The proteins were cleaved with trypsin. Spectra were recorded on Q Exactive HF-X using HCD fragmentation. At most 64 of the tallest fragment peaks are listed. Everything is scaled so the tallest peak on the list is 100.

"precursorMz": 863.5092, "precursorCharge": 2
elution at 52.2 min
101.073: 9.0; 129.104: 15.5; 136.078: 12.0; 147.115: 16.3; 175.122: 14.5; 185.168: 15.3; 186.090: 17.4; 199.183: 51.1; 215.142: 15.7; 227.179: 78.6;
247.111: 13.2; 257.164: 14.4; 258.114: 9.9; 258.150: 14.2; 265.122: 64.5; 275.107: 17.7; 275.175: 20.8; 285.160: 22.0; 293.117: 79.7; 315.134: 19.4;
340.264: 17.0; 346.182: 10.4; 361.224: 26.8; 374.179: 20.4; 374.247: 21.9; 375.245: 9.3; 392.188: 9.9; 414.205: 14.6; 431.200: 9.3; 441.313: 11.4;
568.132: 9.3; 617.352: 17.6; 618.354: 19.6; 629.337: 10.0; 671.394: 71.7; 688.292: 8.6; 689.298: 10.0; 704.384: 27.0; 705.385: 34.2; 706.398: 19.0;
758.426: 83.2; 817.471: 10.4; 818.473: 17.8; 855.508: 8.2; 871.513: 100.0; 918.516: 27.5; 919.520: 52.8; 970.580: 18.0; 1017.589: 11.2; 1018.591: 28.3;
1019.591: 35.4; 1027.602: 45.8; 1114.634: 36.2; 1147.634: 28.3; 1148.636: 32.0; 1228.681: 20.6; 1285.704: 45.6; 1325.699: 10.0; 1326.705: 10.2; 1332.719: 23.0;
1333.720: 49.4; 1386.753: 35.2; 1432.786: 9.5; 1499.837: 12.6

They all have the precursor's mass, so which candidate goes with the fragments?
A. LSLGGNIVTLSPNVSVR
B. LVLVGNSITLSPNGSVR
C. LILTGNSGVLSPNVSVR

Final answer: C, LILTGNSGVLSPNVSVR. Matching the b and y ions to the spectrum gives 6 for A, 3 for B and 16 for C.

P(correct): 0.99
Identified fragments:
y1: 175.122
a2: 199.183
int(LT): 215.142
b2: 227.179
y2-NH3: 257.164
b3: 340.264
y3: 361.224
b4: 441.313
y6: 671.394
y7: 758.426
b9: 855.508
y8: 871.513
y9: 970.580
y10: 1027.602
y11: 1114.634
y12: 1228.681
y13: 1285.704
y14: 1386.753
y15: 1499.837
Likely co-fragmented peptide: EYVGQEVTLSGWVQK, 2+, precursor 861.95. Ions: y1 147.115, y2 275.175, b2 293.117, y3 374.247, b3 392.188, y5 617.352, y6 704.384, y7 817.471, y8 918.516, y9 1017.589